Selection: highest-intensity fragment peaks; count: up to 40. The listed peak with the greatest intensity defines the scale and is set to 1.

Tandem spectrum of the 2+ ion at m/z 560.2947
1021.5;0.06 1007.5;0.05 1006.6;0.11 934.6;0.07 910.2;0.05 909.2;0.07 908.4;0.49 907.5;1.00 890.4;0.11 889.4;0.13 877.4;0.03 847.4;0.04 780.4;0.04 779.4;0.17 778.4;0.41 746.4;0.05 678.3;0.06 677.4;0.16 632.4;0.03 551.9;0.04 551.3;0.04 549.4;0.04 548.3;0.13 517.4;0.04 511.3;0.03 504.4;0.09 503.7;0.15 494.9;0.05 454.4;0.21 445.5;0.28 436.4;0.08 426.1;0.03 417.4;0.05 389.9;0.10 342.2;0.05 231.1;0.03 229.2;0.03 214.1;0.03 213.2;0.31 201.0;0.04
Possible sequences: {"LVETEMNKR": 0.99}
Formula: C46H82N14O16S; Theoretical neutral mass: 1118.5754 Da; Share of listed intensity explained: 79%; Specificity: one end was not made by the enzyme; Residues whose order the peaks leave open: N7-R9
Annotated peaks:
* 213.2 = b2
* 342.2 = b3
* 389.9 = y6++
* 417.4 = y3
* 445.5 = y7-H2O++
* 454.4 = y7++
* 503.7 = y8++
* 548.3 = y4
* 549.4 = y4 M+1
* 551.3 = precursor-H2O++
* 677.4 = y5
* 678.3 = y5 M+1
* 778.4 = y6
* 779.4 = y6 M+1
* 889.4 = y7-H2O
* 907.5 = y7
* 908.4 = y7 M+1
* 1006.6 = y8
* 1007.5 = y8 M+1

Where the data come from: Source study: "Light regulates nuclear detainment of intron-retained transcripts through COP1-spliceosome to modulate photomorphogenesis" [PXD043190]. Biological source: Arabidopsis thaliana. Conditions of this sample: genotype: DCS6 overexpression (YFP tag); treatment: immunoprecipitation bait DCS6 (YFP tag). Cleaved with trypsin. The instrument was Orbitrap Fusion, and the fragmentation method was HCD. Fragment tolerance: 0.5 m/z.